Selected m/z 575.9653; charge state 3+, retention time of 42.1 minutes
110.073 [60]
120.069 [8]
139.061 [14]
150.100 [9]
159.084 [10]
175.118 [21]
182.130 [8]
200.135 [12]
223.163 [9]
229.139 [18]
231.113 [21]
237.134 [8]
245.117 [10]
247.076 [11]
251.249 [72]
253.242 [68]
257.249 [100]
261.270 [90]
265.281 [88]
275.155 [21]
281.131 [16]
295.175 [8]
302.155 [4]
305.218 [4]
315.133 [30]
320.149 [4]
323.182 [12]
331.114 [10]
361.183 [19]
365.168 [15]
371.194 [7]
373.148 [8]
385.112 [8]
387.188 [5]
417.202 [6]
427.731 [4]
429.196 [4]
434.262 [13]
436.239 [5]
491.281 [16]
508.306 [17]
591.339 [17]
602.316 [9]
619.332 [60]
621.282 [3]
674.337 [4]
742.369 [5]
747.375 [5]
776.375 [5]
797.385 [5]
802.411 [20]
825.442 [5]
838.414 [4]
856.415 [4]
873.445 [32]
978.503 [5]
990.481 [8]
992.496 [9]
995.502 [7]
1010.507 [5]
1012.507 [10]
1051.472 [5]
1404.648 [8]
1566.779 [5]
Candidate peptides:
1) [TMTpro]-EGQPHAQVVDADR (almost certain)
Chemical formula: C66[13C]7H117N21[15N]2O25
Monoisotopic mass: 1724.8767 Da
Cleavages seen: 9 of 12
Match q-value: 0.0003
Taxon: Cricetulus griseus
Observed mass: 1724.874 Da
Order taken from the database: V8-D10, A11-D12
Peak annotations: 175.118: y1; 361.183: y3; 674.337: y6; 802.411: y7; 873.445: y8; 1010.507: y9; 434.262: b1; 491.281: b2; 619.332: b3; 776.375: b12++; 856.415: y8-NH3; 992.496: y9-H2O; 602.316: b3-NH3; 591.339: a3; 110.073: Imm-H

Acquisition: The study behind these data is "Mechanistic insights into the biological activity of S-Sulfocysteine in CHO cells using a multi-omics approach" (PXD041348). Derived from Cricetulus griseus. Sample details: run type: fraction series; strain: CHO-K1 GS; material: cells; extract: tryptic peptides, high pH reversed-phase fraction; fraction: fraction 1. Digested with trypsin. The data come from timsTOF Pro.